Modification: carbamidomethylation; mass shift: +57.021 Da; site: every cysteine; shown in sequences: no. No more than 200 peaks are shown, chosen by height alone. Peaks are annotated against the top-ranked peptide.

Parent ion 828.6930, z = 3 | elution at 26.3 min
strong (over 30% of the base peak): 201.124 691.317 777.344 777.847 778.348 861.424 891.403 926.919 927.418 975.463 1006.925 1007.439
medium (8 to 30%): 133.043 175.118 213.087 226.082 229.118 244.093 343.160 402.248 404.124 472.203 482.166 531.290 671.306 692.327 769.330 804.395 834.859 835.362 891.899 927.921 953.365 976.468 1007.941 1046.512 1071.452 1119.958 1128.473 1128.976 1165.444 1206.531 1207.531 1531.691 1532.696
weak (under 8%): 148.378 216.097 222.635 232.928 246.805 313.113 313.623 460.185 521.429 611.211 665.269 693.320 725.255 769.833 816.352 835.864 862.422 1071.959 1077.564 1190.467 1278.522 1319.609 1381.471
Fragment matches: 133.043 immonium C(cam) | 175.118 y1 | 201.124 a2 | 213.087 int(PD) | 216.097 int(NE-CO) | 226.082 int(NE-H2O) | 229.118 b2 | 244.093 int(NE) | 343.160 b3 | 402.248 y3 | 404.124 int(NEC) | 460.185 int(DICA) | 472.203 b4 | 482.166 int(CALD[Cation:Na]) | 531.290 y4 | 691.317 y5 | 804.395 y6 | 816.352 b7 | 834.859 y14(2+) | 835.362 y14(2+) isotope | 835.864 y14(2+) 2nd isotope | 861.424 y7 | 862.422 y7 isotope | 891.403 y15(2+) | 891.899 y15(2+) isotope | 926.919 y16(2+) | 927.418 y16(2+) isotope | 927.921 y16(2+) 2nd isotope | 953.365 b8 | 975.463 y8 | 976.468 y8 isotope | 1006.925 y17(2+) | 1046.512 y9 | 1071.452 y18(2+) | 1071.959 y18(2+) isotope | 1119.958 y19-NH3(2+) | 1128.473 y19(2+) | 1128.976 y19(2+) isotope | 1165.444 b10 | 1206.531 y10 | 1207.531 y10 isotope | 1278.522 b11 | 1319.609 y11 | 1531.691 y13 | 1532.696 y13 isotope
Sequence: DINECALDPDICANGICENLR plus a sodium ion in place of a proton (+21.982 Da), site not determined, 90%
Species: Homo sapiens
Observed mass: 2483.057 Da

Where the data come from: Material from Homo sapiens was analysed. Sample details: strain: HEK293T; material: recombinant protein purified from conditioned medium; genotype: wild type; protein: FBN2 N-terminal fragment. The peptides result from digestion with trypsin. Mass spectrometer Q Exactive, fragmentation HCD.